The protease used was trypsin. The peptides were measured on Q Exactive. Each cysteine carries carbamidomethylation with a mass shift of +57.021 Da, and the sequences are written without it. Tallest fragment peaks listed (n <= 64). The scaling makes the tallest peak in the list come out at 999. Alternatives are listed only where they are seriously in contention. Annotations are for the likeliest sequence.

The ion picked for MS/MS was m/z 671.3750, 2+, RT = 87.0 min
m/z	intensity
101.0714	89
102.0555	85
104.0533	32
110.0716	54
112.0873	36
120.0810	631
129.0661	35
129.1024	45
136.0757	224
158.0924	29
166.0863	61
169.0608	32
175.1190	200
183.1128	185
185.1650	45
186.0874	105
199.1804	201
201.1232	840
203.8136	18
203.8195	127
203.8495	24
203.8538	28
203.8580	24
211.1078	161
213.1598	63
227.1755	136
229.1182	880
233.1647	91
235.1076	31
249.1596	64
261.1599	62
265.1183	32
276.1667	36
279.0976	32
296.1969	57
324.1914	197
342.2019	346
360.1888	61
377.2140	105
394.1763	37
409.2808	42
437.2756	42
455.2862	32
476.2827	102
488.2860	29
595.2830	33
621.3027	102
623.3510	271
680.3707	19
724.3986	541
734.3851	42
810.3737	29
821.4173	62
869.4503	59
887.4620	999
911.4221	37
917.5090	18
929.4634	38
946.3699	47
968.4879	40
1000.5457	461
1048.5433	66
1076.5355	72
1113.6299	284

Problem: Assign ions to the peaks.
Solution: 175.1190 y1 | 276.1667 y2 | 377.2140 y3 | 476.2827 y4 | 623.3510 y5 | 724.3986 y6 | 887.4620 y7 | 1000.5457 y8 | 1113.6299 y9 | 229.1182 b2 | 342.2019 b3 | 455.2862 b4 | 158.0924 y1-NH3 | 360.1888 y3-NH3 | 869.4503 y7-H2O | 211.1078 b2-H2O | 324.1914 b3-H2O | 437.2756 b4-H2O | 102.0555 a1 | 201.1232 a2 | 185.1650 VL-CO internal | 199.1804 LL-CO internal | 213.1598 VL internal | 227.1755 LL internal | 265.1183 YT internal | 112.0873 Imm-R-NH3 | 120.0810 Imm-F | 136.0757 Imm-Y

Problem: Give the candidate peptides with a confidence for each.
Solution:
* EVLLYTFVTTR (prob. 99%)

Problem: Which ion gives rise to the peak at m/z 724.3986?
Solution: For m/z 724.3986, the assignment is y6: the last 6 residues (TFVTTR), charge 1+.

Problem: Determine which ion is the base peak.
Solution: You are looking at y7 at m/z 887.4620, which corresponds to the last 7 residues (YTFVTTR), charge 1+.

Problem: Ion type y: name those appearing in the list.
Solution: y1, y2, y3, y4, y5, y6, y7, y8 and y9.